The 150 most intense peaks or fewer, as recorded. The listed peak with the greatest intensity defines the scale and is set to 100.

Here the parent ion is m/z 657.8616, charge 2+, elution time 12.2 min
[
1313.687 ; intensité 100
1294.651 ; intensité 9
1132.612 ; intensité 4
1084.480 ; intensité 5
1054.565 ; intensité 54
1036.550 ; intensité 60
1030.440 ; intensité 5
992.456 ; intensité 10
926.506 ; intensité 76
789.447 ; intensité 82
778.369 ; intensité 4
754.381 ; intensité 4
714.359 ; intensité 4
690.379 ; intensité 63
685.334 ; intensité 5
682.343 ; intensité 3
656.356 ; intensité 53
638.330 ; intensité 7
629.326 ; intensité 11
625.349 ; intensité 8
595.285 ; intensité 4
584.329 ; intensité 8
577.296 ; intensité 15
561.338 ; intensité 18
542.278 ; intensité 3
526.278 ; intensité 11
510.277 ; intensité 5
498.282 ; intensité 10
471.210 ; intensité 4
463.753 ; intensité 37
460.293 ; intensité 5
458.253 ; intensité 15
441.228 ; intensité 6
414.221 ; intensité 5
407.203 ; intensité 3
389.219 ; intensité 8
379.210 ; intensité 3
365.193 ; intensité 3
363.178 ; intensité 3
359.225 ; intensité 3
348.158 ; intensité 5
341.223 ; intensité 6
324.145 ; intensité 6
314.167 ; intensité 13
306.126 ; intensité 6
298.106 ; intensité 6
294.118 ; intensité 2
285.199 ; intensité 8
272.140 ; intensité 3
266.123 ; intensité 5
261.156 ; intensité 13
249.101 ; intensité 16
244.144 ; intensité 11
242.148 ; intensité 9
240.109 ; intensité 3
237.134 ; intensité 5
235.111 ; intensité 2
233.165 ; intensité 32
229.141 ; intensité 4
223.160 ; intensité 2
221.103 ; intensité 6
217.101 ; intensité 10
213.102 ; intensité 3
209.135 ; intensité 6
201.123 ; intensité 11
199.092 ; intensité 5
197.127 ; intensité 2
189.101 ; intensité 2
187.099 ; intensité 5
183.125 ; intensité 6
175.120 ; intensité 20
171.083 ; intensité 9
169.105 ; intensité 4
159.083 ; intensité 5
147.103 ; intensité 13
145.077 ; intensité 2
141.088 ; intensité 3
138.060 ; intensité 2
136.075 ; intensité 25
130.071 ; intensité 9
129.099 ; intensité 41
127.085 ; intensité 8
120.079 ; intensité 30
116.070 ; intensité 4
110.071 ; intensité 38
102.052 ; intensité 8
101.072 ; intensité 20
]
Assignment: FIQHVETTLAR
Estimated probability: 99%
Explained intensity: 52%
Bonds covered: 8 of 10
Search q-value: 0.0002
Annotation:
175.12: y1
460.29: y4
561.34: y5
690.38: y6
789.45: y7
926.51: y8
463.75: y8(2+)
1054.57: y9
584.33: y10(2+)
261.16: b2
389.22: b3
526.28: b4
625.35: b5
754.38: b6
1036.55: y9-H2O
233.17: a2
498.28: a4
237.13: int. HV
242.15: int. IQ
266.12: int. QH
365.19: int. QHV
379.21: int. IQH
101.07: Imm-Q
110.07: Imm-H
120.08: Imm-F

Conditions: The enzyme used for digestion was trypsin.